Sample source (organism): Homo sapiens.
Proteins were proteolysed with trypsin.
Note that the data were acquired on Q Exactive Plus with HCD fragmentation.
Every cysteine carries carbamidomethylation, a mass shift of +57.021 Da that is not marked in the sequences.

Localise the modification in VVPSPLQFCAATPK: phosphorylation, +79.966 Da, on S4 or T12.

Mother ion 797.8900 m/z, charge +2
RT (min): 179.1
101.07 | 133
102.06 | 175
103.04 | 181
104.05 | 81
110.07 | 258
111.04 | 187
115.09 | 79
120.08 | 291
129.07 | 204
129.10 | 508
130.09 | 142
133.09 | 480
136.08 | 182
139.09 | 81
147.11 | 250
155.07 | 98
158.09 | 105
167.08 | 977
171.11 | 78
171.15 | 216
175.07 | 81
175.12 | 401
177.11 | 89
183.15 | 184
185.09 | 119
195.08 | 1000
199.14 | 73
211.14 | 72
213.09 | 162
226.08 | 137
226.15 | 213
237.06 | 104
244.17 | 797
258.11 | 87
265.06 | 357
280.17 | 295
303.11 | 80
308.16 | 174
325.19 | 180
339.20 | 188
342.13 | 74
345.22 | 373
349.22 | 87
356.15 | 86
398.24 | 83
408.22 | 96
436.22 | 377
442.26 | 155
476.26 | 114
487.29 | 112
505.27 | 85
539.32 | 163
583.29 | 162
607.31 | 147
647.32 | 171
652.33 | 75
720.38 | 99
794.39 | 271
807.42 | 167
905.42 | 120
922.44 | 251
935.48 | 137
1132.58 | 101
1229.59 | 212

What is seen for y3 at 345.22, y7 at 794.39 and y8 at 922.44 fits S4 and does not fit T12. The location is S4: VVPS[+79.9663]PLQFCAATPK.

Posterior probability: 99%
Peak annotations: [(147.11, "y1"), (244.17, "y2"), (345.22, "y3"), (487.29, "y5"), (647.32, "y6"), (794.39, "y7"), (922.44, "y8"), (1132.58, "y10"), (199.14, "b2"), (129.10, "y1-H2O"), (130.09, "y1-NH3"), (226.15, "y2-H2O"), (398.24, "y4-H2O"), (905.42, "y8-NH3"), (171.15, "a2"), (303.11, "int. CAA"), (339.20, "int. PLQ"), (101.07, "imm. Q"), (120.08, "imm. F")]